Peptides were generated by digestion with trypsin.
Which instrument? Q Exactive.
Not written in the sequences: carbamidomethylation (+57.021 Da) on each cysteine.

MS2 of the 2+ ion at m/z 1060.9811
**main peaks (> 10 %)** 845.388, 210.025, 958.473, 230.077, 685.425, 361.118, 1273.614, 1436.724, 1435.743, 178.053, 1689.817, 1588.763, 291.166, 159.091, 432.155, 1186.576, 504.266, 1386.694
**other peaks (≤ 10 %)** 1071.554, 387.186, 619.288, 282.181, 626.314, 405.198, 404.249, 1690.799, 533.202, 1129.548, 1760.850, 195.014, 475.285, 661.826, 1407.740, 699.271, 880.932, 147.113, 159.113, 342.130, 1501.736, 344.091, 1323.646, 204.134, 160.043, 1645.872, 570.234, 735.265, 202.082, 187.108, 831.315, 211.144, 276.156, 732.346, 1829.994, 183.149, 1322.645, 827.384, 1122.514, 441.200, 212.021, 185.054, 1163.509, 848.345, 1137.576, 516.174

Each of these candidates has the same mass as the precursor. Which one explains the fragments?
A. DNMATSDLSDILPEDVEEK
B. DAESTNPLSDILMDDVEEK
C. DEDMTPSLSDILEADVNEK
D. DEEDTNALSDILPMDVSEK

Option A, DNMATSDLSDILPEDVEEK.

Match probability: 99%
Annotated peaks: 147.113 is y1; 183.149 is int LP-28; 202.082 is a2; 211.144 is int LP; 230.077 is b2; 276.156 is y2; 342.130 is int PED; 344.091 is b3-17; 361.118 is b3; 387.186 is y3-18; 405.198 is y3; 432.155 is b4; 441.200 is int PEDV; 504.266 is y4; 516.174 is b5-17; 533.202 is b5; 619.288 is y5; 735.265 is b7; 827.384 is y7-18; 831.315 is b8-17; 845.388 is y7; 848.345 is b8; 880.932 is y16^2+; 958.473 is y8; 1071.554 is y9; 1186.576 is y10; 1273.614 is y11; 1386.694 is y12; 1501.736 is y13; 1588.763 is y14; 1689.817 is y15; 1760.850 is y16